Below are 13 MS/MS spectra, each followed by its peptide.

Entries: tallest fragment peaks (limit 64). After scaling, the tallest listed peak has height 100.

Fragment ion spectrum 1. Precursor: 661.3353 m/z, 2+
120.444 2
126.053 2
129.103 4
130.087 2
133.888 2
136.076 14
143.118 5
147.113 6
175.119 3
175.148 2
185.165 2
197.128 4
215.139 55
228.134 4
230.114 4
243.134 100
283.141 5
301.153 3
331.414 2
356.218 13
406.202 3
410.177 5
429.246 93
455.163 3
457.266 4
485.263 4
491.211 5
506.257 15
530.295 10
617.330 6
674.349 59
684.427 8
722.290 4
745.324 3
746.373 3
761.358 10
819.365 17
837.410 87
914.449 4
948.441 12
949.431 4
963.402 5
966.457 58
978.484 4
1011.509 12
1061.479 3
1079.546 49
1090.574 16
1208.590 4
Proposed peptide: LEIEYGSTPGQK (confident)
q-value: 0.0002 | Residues the ladder does not order: P9-Q11
Annotated peaks:
ion	m/z
y1-H2O	129.103
y1-NH3	130.087
Y immonium	136.076
y1	147.113
a2	215.139
b2	243.134
internal-PGQ	283.141
b3	356.218
internal-IEY	406.202
y4	429.246
a4	457.266
b4	485.263
y5	530.295
y6	617.330
y7	674.349
y8	837.410
y9-H2O	948.441
y9-NH3	949.431
y9	966.457
y10	1079.546
y11	1208.590

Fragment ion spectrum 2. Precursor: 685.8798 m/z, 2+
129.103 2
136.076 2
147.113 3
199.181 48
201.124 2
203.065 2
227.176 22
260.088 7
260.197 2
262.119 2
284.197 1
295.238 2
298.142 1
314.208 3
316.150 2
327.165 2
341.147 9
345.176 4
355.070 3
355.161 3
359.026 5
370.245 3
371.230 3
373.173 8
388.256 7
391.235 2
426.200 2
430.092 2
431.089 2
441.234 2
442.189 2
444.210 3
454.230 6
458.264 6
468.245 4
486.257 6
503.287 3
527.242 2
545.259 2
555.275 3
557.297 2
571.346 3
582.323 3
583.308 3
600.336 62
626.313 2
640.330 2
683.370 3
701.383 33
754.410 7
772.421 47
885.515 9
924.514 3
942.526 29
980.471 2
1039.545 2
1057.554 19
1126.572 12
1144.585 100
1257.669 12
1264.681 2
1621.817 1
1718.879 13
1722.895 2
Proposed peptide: ILLDNTTGPDLAK (probable)
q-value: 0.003 | Species: Trichoplusia ni | Residues the ladder does not order: L3-T6, G8-A12
Annotated peaks:
ion	m/z
y1-H2O	129.103
y1	147.113
a2	199.181
y2-NH3	201.124
b2	227.176
y3-NH3	314.208
internal-LDNT	444.210
y6-H2O	582.323
y6-NH3	583.308
y6	600.336
y7-H2O	683.370
y7	701.383
y11-H2O	1126.572
y11	1144.585
y12	1257.669

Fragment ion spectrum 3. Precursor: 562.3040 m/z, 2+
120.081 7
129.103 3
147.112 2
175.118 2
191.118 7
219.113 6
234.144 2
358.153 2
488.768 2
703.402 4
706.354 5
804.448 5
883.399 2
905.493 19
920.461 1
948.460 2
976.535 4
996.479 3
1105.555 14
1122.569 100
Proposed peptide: FATTDELAKK (confident)
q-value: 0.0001 | Species: Trichoplusia ni | Residues the ladder does not order: D5-K9
Annotated peaks:
ion	m/z
F immonium	120.081
y1-H2O	129.103
y1	147.112
a2	191.118
b2	219.113
y9++	488.768
y6	703.402
y7	804.448
y8	905.493
y9	976.535

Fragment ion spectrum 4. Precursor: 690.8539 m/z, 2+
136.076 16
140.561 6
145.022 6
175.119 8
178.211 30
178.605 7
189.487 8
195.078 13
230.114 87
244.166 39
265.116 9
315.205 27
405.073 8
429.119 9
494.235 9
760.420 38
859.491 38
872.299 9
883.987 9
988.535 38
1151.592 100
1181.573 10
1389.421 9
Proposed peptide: TQYEVTSSGIAPK (confident)
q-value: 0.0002 | Species: Trichoplusia ni | Residues the ladder does not order: T1-Q2, T6-I10, P12-K13
Annotated peaks:
ion	m/z
Y immonium	136.076
b2	230.114
y2	244.166
y3	315.205
y8	760.420
y9	859.491
y10	988.535
y11	1151.592

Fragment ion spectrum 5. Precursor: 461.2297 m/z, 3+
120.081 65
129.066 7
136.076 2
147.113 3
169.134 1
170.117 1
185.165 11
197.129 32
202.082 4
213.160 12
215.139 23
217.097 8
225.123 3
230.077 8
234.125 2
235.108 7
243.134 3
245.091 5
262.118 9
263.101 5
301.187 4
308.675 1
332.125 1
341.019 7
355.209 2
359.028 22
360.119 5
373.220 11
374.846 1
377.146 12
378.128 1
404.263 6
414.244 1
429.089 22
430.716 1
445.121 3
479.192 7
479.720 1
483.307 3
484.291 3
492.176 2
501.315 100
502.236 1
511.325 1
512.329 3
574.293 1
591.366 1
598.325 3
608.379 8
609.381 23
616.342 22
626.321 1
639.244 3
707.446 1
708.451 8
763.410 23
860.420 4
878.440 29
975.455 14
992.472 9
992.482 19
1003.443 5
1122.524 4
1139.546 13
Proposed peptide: EIFNDFDPTRK (confident)
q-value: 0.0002 | Residues the ladder does not order: E1-I2, T9-R10
Annotated peaks:
ion	m/z
F immonium	120.081
y1	147.113
internal-ND-CO	202.082
a2	215.139
b2-H2O	225.123
internal-ND	230.077
internal-FN-CO	234.125
internal-DF-CO	235.108
b2	243.134
internal-FN	262.118
internal-DF	263.101
y5++	308.675
internal-PTR	355.209
internal-FND	377.146
internal-DFD	378.128
y3	404.263
y7-H2O++	430.716
y4-H2O	483.307
y4-NH3	484.291
internal-NDFD	492.176
y4	501.315
y5-H2O	598.325
y5	616.342
y6	763.410
y7-H2O	860.420
y7	878.440
y8-NH3	975.455
y8	992.482
y9-NH3	1122.524
y9	1139.546

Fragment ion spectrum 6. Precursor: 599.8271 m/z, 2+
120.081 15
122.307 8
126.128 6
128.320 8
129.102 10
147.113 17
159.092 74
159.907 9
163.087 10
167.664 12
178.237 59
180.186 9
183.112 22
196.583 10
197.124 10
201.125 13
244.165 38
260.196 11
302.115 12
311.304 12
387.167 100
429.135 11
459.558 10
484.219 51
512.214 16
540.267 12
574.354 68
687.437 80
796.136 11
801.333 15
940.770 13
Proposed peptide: (pyro)-QVDWLTNVLK (probable)
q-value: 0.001 | Residues the ladder does not order: Q1-W4, T6-V8
Annotated peaks:
ion	m/z
y1-H2O	129.102
y1	147.113
W immonium	159.092
a2	183.112
y2	260.196
a4	484.219
b4	512.214
y5	574.354
y6	687.437

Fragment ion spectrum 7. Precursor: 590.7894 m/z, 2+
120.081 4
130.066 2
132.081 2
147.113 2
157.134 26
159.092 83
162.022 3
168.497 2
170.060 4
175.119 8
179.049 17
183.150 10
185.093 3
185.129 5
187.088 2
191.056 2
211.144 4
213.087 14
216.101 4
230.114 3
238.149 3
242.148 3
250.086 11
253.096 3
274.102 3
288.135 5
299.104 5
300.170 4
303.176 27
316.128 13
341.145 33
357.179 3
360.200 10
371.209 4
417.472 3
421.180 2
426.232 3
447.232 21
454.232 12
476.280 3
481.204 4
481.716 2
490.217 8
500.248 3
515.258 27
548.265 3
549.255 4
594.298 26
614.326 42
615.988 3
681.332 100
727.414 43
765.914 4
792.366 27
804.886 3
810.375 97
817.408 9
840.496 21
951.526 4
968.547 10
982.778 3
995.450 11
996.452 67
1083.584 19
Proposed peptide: ALWESFSANR (confident)
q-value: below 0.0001 | Species: Trichoplusia ni | Residues the ladder does not order: A1-L2, A8-N9
Annotated peaks:
ion	m/z
F immonium	120.081
a2	157.134
W immonium	159.092
y1	175.119
b2	185.129
internal-WE-CO	288.135
internal-LW	300.170
internal-WE	316.128
y3	360.200
b3	371.209
y4	447.232
y8-NH3++	490.217
b4	500.248
y5	594.298
y6	681.332
y7-H2O	792.366
y7	810.375
y8	996.452

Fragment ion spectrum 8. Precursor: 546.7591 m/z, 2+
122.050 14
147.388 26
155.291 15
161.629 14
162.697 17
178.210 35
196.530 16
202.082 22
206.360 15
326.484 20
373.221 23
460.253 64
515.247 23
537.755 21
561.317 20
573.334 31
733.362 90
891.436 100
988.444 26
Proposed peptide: NSGTC(cam)LSTPR (confident)
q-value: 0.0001 | Species: Trichoplusia ni | Residues the ladder does not order: N1-S2, G3-T4, T8-R10
Annotated peaks:
ion	m/z
b2	202.082
y3	373.221
y4	460.253
parent-H2O++	537.755
y5	573.334
y6	733.362
y8	891.436

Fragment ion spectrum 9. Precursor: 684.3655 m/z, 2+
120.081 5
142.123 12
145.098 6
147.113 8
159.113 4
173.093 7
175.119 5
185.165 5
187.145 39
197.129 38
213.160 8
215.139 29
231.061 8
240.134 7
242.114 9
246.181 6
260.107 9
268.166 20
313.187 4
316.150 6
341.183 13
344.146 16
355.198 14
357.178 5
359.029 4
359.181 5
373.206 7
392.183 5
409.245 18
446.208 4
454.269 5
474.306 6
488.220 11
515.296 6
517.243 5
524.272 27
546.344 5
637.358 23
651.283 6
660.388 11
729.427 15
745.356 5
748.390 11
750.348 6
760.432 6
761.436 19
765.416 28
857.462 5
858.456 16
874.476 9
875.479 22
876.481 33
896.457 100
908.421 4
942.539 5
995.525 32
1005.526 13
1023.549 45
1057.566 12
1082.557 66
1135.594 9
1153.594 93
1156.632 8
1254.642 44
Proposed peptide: ITASVMQIDYVK (confident)
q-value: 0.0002 | Species: Trichoplusia ni | Residues the ladder does not order: none
Annotated peaks:
ion	m/z
internal-TA-CO	145.098
y1	147.113
internal-TA	173.093
a2	187.145
b2-H2O	197.129
b2	215.139
y2	246.181
internal-MQ	260.107
b3-H2O	268.166
b4-H2O	355.198
internal-QID	357.178
b4	373.206
internal-IDY	392.183
y3	409.245
internal-SVMQ	446.208
b5-H2O	454.269
internal-MQID	488.220
y4	524.272
y5	637.358
y6-NH3	748.390
y6	765.416
y7	896.457
y8	995.525
y9	1082.557
y10-H2O	1135.594
y10	1153.594
y11	1254.642

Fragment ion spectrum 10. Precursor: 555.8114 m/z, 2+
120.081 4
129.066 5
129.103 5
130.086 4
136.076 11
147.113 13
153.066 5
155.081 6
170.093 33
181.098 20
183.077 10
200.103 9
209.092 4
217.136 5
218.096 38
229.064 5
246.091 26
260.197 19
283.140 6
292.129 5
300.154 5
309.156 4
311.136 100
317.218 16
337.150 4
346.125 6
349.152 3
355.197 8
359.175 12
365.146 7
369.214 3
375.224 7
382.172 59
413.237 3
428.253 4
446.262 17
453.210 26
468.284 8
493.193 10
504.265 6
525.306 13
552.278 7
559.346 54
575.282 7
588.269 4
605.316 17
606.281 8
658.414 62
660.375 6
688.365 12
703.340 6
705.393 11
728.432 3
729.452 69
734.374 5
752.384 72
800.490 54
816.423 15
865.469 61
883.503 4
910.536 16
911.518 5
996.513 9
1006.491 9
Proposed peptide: (pyro)-QAQAAVLEGIK (confident)
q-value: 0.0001 | Species: Trichoplusia ni | Residues the ladder does not order: Q1-A2
Annotated peaks:
ion	m/z
y1-H2O	129.103
y1-NH3	130.086
y1	147.113
a2	155.081
b2	183.077
internal-AQ	200.103
y2	260.197
a3	283.140
internal-LEG	300.154
b3	311.136
y3	317.218
b4-NH3	365.146
b4	382.172
internal-AVLE	413.237
y4-H2O	428.253
y4	446.262
b5	453.210
b6	552.278
y5	559.346
y6	658.414
y7	729.452
y8	800.490
y9-H2O	910.536
y9-NH3	911.518

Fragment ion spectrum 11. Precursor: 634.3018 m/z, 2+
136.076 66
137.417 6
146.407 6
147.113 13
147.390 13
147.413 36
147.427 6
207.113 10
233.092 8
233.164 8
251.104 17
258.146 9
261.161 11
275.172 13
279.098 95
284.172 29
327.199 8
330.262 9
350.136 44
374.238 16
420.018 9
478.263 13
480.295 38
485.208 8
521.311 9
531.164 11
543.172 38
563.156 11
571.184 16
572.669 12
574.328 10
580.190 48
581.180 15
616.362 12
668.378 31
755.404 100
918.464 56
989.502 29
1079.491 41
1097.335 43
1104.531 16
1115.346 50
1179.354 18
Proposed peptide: YDAYSSTPVHK (confident)
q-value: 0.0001 | Species: Trichoplusia ni | Residues the ladder does not order: S6-T7, P8-V9
Annotated peaks:
ion	m/z
Y immonium	136.076
y1	147.113
a2	251.104
b2	279.098
y2	284.172
b3	350.136
y4	480.295
y6	668.378
y7	755.404
y8	918.464
y9	989.502
y10	1104.531

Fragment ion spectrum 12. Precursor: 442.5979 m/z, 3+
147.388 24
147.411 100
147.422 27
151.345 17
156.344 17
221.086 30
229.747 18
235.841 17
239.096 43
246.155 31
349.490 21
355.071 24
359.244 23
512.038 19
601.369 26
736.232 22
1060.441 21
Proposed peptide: TPVSVLQELLAR (probable)
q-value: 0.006 | Residues the ladder does not order: T1-Q7, E8-L9, A11-R12
Annotated peaks:
ion	m/z
y2	246.155
y3	359.244
y5	601.369

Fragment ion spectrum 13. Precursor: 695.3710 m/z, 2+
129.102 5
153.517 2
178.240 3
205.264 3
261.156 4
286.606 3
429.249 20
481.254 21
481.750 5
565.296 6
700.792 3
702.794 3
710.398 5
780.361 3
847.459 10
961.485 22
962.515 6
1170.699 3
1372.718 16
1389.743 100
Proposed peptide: RPGQGTLHNPANK (probable)
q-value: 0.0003 | Species: Trichoplusia ni | Residues the ladder does not order: R1-L7, P10-A11, N12-K13
Annotated peaks:
ion	m/z
y1-H2O	129.102
y2	261.156
y4	429.249
b9++	481.254
b11++	565.296
b7	710.398
b8	847.459
b9	961.485
parent	1389.743

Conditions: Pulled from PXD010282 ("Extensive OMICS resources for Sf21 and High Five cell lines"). The study's record names Spodoptera frugiperda and Trichoplusia ni. Protein cleavage by trypsin. Fragment peaks have been charge-reduced to 1+ wherever their charge could be determined.